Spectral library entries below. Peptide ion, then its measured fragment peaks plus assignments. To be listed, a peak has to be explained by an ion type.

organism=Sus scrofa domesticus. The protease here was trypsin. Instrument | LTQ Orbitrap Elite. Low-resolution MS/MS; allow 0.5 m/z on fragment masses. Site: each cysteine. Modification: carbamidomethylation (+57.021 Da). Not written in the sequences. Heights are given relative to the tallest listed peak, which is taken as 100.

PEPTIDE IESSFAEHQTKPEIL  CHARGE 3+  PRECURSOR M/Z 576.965
215.13 <3> [a2]
243.14 <6> [b2]
657.15 <4> [y11++]
678.57 <3> [b12++]
744.15 <100> [y13++]
799.66 <12> [b14++ or y14-H2O++]
808.66 <20> [y14++]
Estimated probability: 99%